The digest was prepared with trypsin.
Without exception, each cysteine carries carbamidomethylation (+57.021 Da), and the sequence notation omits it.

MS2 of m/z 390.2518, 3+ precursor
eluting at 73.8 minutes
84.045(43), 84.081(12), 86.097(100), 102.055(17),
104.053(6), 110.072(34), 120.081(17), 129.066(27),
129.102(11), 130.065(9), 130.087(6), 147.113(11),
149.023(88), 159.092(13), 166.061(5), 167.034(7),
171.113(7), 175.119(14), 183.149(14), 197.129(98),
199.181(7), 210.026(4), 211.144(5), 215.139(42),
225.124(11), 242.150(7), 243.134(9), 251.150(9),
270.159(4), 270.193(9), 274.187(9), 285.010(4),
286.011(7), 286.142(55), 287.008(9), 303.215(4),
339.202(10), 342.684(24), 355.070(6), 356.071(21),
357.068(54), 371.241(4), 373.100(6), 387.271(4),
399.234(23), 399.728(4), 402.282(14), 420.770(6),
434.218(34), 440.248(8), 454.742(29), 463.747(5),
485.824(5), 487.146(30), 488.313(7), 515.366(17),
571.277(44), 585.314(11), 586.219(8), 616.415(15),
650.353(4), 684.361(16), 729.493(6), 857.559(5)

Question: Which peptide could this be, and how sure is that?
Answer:
* TPIQITIVRK | very high

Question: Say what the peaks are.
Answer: 84.045 imm Q-NH3, 84.081 imm K-NH3, 86.097 imm L/I, 129.102 y1-H2O, 130.087 y1-NH3, 147.113 y1, 171.113 a2, 303.215 y2, 402.282 y3, 420.770 y7-NH3^2, 440.248 b4, 485.824 y8^2, 515.366 y4, 616.415 y5, 729.493 y6, 857.559 y7

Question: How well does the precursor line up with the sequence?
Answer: Referenced to the computed m/z of 390.2519, the error is -0.3 ppm.

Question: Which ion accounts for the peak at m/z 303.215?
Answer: The annotation at m/z 303.215 is y2, which stands for the last 2 residues (RK), charge 1+.